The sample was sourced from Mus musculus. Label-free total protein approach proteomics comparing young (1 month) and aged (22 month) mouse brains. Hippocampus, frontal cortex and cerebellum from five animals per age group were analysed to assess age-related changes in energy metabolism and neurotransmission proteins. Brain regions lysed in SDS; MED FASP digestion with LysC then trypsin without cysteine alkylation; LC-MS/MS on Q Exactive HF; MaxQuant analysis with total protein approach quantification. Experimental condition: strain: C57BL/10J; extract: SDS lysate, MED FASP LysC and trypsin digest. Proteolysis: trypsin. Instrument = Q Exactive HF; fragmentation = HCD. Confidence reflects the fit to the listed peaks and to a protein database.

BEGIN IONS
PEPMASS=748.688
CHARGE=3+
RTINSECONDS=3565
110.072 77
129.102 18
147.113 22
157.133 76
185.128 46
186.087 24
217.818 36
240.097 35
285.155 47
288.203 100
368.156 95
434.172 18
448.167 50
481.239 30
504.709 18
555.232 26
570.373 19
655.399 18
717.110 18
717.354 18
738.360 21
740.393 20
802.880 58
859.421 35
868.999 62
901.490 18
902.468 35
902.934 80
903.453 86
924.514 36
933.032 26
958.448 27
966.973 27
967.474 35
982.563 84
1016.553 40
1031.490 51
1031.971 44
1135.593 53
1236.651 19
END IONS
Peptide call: HNNCMASHLTPAVYARLCDK [uncertain]
Matched peaks:
- H immonium, 110.072
- y1-H2O, 129.102
- y1, 147.113
- b8++, 448.167
- b9++, 504.709
- b10++, 555.232
- y10, 1135.593
- y11, 1236.651